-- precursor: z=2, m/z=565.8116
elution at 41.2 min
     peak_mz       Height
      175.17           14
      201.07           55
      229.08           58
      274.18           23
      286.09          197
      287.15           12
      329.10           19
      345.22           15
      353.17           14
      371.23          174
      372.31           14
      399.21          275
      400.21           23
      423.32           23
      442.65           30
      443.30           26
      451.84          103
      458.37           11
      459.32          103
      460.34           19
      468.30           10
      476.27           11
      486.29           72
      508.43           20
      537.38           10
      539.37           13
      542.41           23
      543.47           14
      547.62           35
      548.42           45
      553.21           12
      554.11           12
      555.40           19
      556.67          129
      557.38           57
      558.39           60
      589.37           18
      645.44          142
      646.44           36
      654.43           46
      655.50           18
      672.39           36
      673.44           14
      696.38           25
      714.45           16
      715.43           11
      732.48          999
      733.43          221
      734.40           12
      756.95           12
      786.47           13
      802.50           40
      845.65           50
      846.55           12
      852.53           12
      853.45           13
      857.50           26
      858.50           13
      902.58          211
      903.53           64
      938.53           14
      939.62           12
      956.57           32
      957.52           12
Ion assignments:
mz,ion
732.48,y7
399.21,b4
733.43,y7 13C
902.58,y9
286.09,b3
371.23,a4
645.44,y6
556.67,parent-H2O++
459.32,y4
451.84,y9++
486.29,b5
903.53,y9 13C
558.39,y5
229.08,b2
201.07,a2
845.65,y8
654.43,b7-H2O
672.39,b7
646.44,y6 13C
956.57,b10
857.50,b9
274.18,y2
400.21,b4 13C
423.32,y8++
460.34,y4 13C
655.50,b7-H2O 13C
673.44,b7 13C
858.50,b9 13C
846.55,y8 13C
957.52,b10 13C
Match: DLGISSVNAVR
Estimated confidence: 99%
Mods: none | Error: -0.4 ppm | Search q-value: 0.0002 | Precursor neutral mass: 1129.609 Da | Residues whose order the peaks leave open: D1-L2, N8-A9

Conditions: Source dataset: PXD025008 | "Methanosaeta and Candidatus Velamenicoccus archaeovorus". Sample conditions: run type: fraction series; organism: Methanosaeta and Candidatus Velamenicoccus archaeovorus (enrichment culture); material: cells; medium: methanogenic medium with limonene as carbon source; extract: 10 000 S pellet (10kS cells); fraction: gel slice 01. Digestion was done with trypsin. Instrument used: LTQ Orbitrap Velos. Fragmentation used: CID. MS2 resolution: low (0.5 m/z tolerance).